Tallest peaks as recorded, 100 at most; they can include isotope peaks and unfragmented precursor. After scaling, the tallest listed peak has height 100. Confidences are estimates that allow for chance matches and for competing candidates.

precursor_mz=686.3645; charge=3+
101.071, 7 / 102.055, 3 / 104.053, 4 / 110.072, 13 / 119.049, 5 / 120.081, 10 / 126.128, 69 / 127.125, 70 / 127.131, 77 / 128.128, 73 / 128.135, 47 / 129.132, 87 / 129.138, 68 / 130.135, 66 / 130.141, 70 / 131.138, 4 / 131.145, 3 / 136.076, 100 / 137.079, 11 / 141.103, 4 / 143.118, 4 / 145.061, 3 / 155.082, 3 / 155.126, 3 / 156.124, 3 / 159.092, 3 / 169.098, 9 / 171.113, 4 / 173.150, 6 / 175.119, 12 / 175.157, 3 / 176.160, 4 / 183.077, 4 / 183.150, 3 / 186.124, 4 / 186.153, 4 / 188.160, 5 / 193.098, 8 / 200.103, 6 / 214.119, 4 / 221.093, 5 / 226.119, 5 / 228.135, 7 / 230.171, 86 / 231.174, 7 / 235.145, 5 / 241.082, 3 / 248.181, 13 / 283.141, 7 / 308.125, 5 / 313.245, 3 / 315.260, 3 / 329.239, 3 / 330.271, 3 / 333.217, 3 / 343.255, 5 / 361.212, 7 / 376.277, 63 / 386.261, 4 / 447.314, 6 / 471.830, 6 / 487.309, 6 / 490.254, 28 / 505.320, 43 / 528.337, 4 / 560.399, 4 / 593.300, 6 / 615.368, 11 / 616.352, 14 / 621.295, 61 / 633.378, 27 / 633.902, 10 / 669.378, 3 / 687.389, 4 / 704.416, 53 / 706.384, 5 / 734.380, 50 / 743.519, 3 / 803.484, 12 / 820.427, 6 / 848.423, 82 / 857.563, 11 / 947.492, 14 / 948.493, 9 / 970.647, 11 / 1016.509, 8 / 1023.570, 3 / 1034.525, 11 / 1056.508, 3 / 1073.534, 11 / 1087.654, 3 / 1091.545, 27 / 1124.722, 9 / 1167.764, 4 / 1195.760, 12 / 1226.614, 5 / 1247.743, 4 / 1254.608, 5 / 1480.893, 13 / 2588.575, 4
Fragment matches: [(376.277, "y1"), (505.320, "y2"), (633.378, "y3"), (704.416, "y4"), (803.484, "y5"), (1023.570, "y7"), (361.212, "b1"), (490.254, "b2"), (621.295, "b3"), (734.380, "b4"), (848.423, "b5"), (947.492, "b6"), (1034.525, "b7"), (1091.545, "b8"), (1254.608, "b9"), (487.309, "y2-H2O"), (615.368, "y3-H2O"), (616.352, "y3-NH3"), (1016.509, "b7-H2O"), (1073.534, "b8-H2O"), (333.217, "a1"), (593.300, "a3"), (706.384, "a4"), (820.427, "a5"), (1226.614, "a9"), (143.118, "int. VA-CO"), (145.061, "int. SG"), (171.113, "int. VA"), (186.124, "int. NV-CO"), (193.098, "int. GY-CO"), (200.103, "int. AQ"), (214.119, "int. NV"), (221.093, "int. GY"), (228.135, "int. IN"), (308.125, "int. SGY"), (101.071, "immonium Q"), (102.055, "immonium E"), (104.053, "immonium M"), (136.076, "immonium Y"), (230.171, "intact tag"), (126.128, "reporter"), (127.125, "reporter"), (127.131, "reporter"), (128.128, "reporter"), (128.135, "reporter"), (129.132, "reporter"), (129.138, "reporter"), (130.135, "reporter"), (130.141, "reporter"), (131.138, "reporter"), (131.145, "reporter"), (137.079, "immonium Y isotope"), (231.174, "intact tag isotope"), (948.493, "b6 isotope")]
Candidate sequences:
#1 [TMT6plex]-MEMINVSGYVAQEK[TMT6plex], 99%
Theoretical neutral mass: 2056.0739 Da | Share of listed intensity explained: 85% | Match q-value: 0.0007 | Precursor neutral mass: 2056.072 Da | Order not shown by the fragments: none

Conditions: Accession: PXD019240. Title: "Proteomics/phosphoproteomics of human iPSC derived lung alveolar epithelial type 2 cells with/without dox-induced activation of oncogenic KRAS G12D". Sample species: Homo sapiens. Sample details: strain: iPSC line with NKX2-1 GFP and SFTPC tdTomato reporters; material: iPSC-derived alveolar epithelial type 2 cells; genotype: doxycycline-inducible KRAS G12D in AAVS1; extract: whole proteome; tmt mix: doxycycline vs vehicle. Peptides were produced with trypsin as the protease. Measurements were performed with Q Exactive HF-X as the instrument. Note that fragments of known charge are reported as if singly charged.